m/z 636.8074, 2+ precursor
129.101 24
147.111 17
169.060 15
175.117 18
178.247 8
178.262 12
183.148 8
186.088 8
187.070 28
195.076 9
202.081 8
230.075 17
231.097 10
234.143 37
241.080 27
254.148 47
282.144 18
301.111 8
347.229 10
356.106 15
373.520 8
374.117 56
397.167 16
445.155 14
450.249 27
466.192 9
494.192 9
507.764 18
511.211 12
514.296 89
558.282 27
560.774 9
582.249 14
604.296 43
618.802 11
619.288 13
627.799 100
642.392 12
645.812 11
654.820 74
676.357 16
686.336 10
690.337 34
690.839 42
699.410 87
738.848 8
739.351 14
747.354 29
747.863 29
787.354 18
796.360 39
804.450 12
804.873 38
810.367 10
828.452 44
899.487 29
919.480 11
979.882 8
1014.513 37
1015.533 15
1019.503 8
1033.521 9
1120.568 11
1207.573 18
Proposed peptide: [Acetyl]-DTDAEGKPLER - fair
Neutral mass: 1271.600 Da
Fragment matches: 175.12 [y1] | 514.30 [y4] | 642.39 [y5] | 699.41 [y6] | 828.45 [y7] | 899.49 [y8] | 450.25 [y8^2+] | 1014.51 [y9] | 507.76 [y9^2+] | 558.28 [y10^2+] | 374.12 [b3] | 445.16 [b4] | 241.08 [b2-18] | 356.11 [b3-18] | 231.10 [a2] | 627.80 [prec-18^2+] | 187.07 [int. DA]

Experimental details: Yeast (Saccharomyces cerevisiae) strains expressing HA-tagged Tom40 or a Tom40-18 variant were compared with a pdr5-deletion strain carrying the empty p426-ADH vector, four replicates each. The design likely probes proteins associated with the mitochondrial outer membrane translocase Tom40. Recorded for this sample: organism: Saccharomyces cerevisiae. Protein cleavage by trypsin. Note that fragmentation was by HCD.